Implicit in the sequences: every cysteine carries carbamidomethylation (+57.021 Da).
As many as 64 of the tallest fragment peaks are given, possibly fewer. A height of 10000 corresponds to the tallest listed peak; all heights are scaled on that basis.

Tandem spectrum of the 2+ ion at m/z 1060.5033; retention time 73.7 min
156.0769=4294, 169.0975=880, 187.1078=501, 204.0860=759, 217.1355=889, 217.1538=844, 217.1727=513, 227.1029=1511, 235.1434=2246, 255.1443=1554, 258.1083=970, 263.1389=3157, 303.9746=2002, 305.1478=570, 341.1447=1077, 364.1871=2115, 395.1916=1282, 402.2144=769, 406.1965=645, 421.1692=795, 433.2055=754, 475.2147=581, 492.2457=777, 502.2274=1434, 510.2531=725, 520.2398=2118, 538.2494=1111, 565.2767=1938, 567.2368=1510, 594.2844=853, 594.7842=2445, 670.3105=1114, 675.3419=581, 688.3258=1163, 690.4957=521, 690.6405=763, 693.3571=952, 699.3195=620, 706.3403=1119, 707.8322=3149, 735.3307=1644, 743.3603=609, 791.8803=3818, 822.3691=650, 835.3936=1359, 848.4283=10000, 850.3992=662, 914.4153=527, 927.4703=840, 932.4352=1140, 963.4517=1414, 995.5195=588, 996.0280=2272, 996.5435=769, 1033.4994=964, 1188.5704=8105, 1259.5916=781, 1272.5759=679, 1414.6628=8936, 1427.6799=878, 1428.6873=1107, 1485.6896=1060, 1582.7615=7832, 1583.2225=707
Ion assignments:
156.0769 → y1
255.1443 → y2
402.2144 → y3
565.2767 → y4
848.4283 → y7
963.4517 → y8
1188.5704 → y10
594.7842 → y10^2+
1414.6628 → y12
707.8322 → y12^2+
1485.6896 → y13
743.3603 → y13^2+
1582.7615 → y14
791.8803 → y14^2+
835.3936 → y15^2+
263.1389 → b2
364.1871 → b3
538.2494 → b5
706.3403 → b7
932.4352 → b9
1272.5759 → b12
699.3195 → y12-NH3^2+
433.2055 → b4-H2O
520.2398 → b5-H2O
688.3258 → b7-H2O
914.4153 → b9-H2O
235.1434 → a2
510.2531 → a5
169.0975 → internal PA
187.1078 → internal SV
227.1029 → internal PE
341.1447 → internal PQD
395.1916 → internal PAPE
492.2457 → internal PAPEP
567.2368 → internal PEPQD
693.3571 → internal PSVYFV
Suggested sequence: YVTSSPAPEPQDPSVYFVH - high, 99%
Mods: none | Formula: C98H138N22O31 | Error: +1.0 ppm | Share of listed intensity explained: 76% | Precursor neutral mass: 2118.992 Da | Specificity: one end was not made by the enzyme | Residues whose order the peaks leave open: Y1-V2, P8-E9, P10-Q11, P13-V15

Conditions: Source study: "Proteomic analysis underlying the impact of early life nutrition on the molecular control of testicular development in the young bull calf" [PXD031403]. The sample comes from Bos taurus. Testis tissue homogenized, digested with PreOmics iST kit; label-free DDA on Q Exactive HF-X with M-Class UPLC, C18 column, 85 min gradient. Recorded for this sample: material: testes parenchyma. For digestion, trypsin was used. The spectra were recorded with HCD fragmentation.